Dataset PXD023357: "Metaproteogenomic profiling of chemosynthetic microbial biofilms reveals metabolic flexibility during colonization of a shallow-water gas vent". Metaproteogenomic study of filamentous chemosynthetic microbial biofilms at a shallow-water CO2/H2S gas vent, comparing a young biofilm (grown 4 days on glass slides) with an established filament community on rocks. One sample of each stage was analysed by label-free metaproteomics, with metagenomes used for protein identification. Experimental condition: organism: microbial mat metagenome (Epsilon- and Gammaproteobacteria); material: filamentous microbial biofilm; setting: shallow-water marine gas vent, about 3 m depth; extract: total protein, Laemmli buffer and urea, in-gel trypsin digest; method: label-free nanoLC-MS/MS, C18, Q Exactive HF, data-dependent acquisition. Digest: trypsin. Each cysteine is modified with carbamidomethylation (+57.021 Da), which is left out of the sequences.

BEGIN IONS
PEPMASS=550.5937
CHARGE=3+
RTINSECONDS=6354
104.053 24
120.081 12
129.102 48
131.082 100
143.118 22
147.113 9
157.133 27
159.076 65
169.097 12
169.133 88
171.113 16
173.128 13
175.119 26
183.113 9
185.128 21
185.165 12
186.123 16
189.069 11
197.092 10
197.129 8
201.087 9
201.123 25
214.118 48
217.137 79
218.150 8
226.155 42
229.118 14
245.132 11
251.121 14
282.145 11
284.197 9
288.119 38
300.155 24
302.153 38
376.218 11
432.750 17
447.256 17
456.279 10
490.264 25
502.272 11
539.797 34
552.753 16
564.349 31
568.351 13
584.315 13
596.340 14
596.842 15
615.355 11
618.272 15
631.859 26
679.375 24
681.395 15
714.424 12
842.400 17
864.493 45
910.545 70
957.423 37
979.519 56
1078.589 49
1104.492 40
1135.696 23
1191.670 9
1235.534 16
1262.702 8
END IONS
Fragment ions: 104.053 -> imm(M), 120.081 -> imm(F), 129.102 -> y1-H2O, 147.113 -> y1, 201.123 -> y2-NH3, 217.137 -> a2, 218.150 -> y2, 245.132 -> b2, 302.153 -> b3, 376.218 -> y4, 447.256 -> y5, 552.753 -> y10^2, 584.315 -> y6, 618.272 -> y11^2, 842.400 -> y8, 957.423 -> y9, 1104.492 -> y10, 1235.534 -> y11
ID: IMGLMFDEEHAASAK
Confidence: 99%
Runners-up: none found
Mods: none | Chemical formula: C71H112N18O23S2 | Calculated monoisotopic mass: 1648.7589 Da | Precursor error: +0.2 ppm | Intensity explained: 27% | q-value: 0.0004 | Precursor neutral mass: 1648.759 Da | Stretches of unproven order: I1-M2, A12-S13